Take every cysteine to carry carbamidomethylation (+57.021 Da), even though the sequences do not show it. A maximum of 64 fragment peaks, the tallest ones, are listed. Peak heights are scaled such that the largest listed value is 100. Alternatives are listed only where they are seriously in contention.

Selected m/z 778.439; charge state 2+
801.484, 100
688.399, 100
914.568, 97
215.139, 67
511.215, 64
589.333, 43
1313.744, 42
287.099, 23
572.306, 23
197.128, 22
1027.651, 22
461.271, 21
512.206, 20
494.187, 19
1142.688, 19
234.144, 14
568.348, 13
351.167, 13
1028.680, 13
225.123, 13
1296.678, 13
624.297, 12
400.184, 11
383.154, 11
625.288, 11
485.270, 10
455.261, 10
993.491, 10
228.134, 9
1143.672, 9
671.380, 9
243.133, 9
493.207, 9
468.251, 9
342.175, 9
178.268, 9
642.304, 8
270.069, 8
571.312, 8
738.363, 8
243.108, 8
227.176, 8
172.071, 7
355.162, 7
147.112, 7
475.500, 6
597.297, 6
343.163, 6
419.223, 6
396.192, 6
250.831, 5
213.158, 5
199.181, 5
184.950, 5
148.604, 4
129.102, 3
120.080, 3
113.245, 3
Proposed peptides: {"EIGNDLLIVQNLSK": "99%"}
Modifications: none
Molecular formula: C68H118N18O23
Monoisotopic mass: 1554.8617 Da
Bonds covered: 10 of 13
Observed mass: 1554.863 Da
Order not shown by the fragments: E1-I2, G3-N4, N11-L12
Fragment matches: y1+ at 147.112, y2+ at 234.144, y4+ at 461.271, y5+ at 589.333, y6+ at 688.399, y7+ at 801.484, y8+ at 914.568, y9+ at 1027.651, y10+ at 1142.688, y12+ at 1313.744, b2+ at 243.133, b6+ at 642.304, y1-H2O+ at 129.102, y5-H2O+ at 571.312, y5-NH3+ at 572.306, y6-NH3+ at 671.380, b2-H2O+ at 225.123, b4-H2O+ at 396.192, b5-H2O+ at 511.215, b5-NH3+ at 512.206, b6-H2O+ at 624.297, b6-NH3+ at 625.288, b7-NH3+ at 738.363, a2+ at 215.139, GN internal at 172.071, LL-CO internal at 199.181, IV internal at 213.158, LL internal at 227.176, VQ internal at 228.134, QN internal at 243.108, GND internal at 287.099, VQN internal at 342.175, NDL internal at 343.163, IGND internal at 400.184, IVQN internal at 455.261

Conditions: The sample material stems from Staphylococcus aureus. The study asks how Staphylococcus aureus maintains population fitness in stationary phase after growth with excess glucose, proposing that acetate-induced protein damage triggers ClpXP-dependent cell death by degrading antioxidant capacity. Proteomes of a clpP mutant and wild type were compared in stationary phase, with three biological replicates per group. Protease used: trypsin. Instrument used: Orbitrap Fusion Lumos.